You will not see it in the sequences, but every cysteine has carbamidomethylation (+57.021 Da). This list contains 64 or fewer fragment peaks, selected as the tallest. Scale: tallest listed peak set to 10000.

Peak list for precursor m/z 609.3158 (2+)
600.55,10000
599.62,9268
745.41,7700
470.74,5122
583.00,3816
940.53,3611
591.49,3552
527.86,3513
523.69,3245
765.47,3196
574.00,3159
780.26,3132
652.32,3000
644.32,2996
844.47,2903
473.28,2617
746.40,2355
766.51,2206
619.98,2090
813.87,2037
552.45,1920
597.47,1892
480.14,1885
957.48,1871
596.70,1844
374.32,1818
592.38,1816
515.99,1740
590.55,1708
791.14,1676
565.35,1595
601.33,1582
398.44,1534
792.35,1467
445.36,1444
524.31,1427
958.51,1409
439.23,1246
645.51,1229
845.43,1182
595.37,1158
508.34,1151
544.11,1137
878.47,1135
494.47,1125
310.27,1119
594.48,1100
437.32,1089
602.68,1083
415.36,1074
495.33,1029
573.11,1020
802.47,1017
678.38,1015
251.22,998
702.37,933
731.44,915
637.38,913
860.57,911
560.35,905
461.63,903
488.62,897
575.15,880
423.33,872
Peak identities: 644.32 y5; 745.41 y6 +T; 844.47 y7 +V; 957.48 y8 +L; 527.86 y9(2+) +P; 374.32 b3 +YPL; 473.28 b4 +V; 940.53 y8-NH3; 445.36 a4; 600.55 precursor-H2O(2+); 645.51 y5+i; 746.40 y6+i; 845.43 y7+i; 958.51 y8+i
Peptide: YPLVTPNEER
Estimated probability: 0.99
Modified residues: none | Formula: C54H84N14O18 | Bonds covered: 5 of 9 | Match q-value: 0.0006 | Protein: Coatomer subunit beta' (COPB2, P35606) | Taxon: Homo sapiens | Termini: one end was not made by the enzyme | Stretches of unproven order: P6-R10

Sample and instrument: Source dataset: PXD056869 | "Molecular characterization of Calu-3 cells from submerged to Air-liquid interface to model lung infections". Species: Homo sapiens. The sample: strain: Calu-3; material: lung epithelial cells. Protease used: trypsin. Instrument = LTQ Orbitrap Velos; fragmentation = CID. Fragment m/z values are accurate only to about 0.5.